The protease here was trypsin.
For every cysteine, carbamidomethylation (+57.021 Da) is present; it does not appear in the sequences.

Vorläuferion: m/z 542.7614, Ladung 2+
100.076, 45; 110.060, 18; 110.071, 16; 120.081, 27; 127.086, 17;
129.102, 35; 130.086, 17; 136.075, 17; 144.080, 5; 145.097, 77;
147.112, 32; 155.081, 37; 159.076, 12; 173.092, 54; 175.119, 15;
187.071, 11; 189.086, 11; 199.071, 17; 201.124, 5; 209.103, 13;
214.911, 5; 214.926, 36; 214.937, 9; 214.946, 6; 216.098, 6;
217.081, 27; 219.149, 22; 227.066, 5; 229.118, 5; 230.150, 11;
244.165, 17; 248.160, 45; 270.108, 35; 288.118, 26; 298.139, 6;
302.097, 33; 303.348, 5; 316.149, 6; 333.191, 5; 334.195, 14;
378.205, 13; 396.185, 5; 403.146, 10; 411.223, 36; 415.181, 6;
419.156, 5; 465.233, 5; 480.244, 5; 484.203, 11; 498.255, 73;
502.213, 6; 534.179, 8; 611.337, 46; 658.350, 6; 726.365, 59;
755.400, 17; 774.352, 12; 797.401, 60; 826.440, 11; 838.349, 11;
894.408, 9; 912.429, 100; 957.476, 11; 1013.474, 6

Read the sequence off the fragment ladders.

The 2+ precursor at m/z 542.7614 corresponds to a neutral mass of 1083.508 Da.

y-ion series, C-terminus onward, starting at 19.018 (water plus a proton):
y1 147.112: +128.094 = K
y2 248.160: +101.048 = T
y3 411.223: +163.063 = Y
y4 498.255: +87.032 = S
y5 611.337: +113.082 = L/I
y6 726.365: +115.028 = D
y7 797.401: +71.036 = A
y8 912.429: +115.028 = D
y9 1013.474: +101.045 = T
From the last y ion up to MH+: 71.04 = A

We read the b series from the N-terminus, starting from a proton (1.007):
b2 173.092: +172.085 = a gap that fits A + T (order open)
b3 288.118: +115.026 = D

The spectrum matches ATDADISYTK, whose calculated mass is 1083.508 Da. The ladders do not distinguish L from I.

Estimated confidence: 99%
Peak annotations:
147.112: y1
248.160: y2
411.223: y3
498.255: y4
611.337: y5
726.365: y6
797.401: y7
912.429: y8
1013.474: y9
173.092: b2
288.118: b3
129.102: y1-18
130.086: y1-17
230.150: y2-18
480.244: y4-18
155.081: b2-18
270.108: b3-18
145.097: a2
159.076: DA-28 internal
187.071: DA internal
189.086: TD-28 internal
199.071: TD-18 internal
201.124: IS internal
217.081: TD internal
229.118: DI internal
298.139: DIS-18 internal
302.097: DAD internal
316.149: DIS internal
403.146: TDAD internal
415.181: DADI internal
465.233: ISYT internal
136.075: Imm-Y